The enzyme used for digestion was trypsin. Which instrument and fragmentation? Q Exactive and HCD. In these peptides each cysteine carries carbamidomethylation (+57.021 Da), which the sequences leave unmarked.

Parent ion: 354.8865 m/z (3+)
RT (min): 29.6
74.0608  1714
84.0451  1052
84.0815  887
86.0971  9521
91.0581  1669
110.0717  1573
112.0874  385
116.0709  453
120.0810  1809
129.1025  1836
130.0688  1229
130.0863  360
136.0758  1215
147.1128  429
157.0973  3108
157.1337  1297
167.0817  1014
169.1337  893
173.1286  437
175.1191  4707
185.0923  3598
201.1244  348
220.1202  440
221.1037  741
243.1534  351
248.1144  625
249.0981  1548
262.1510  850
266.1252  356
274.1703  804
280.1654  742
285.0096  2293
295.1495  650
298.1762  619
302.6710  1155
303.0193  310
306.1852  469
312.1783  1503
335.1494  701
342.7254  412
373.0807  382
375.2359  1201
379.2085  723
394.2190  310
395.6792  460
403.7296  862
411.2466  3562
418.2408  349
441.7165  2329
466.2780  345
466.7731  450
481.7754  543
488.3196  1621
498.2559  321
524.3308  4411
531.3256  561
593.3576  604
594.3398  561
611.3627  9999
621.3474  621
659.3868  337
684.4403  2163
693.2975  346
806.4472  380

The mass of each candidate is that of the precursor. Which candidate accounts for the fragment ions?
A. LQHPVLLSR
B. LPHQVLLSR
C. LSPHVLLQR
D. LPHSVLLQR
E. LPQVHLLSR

A fits best.

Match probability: 99%
Peak identities: 84.0451 is Imm-Q-NH3, 86.0971 is Imm-L/I, 110.0717 is Imm-H, 112.0874 is Imm-R-NH3, 175.1191 is y1, 262.1510 is y2, 342.7254 is y6++, 375.2359 is y3, 379.2085 is b3, 466.2780 is y8-H2O++, 466.7731 is y8-NH3++, 488.3196 is y4, 684.4403 is y6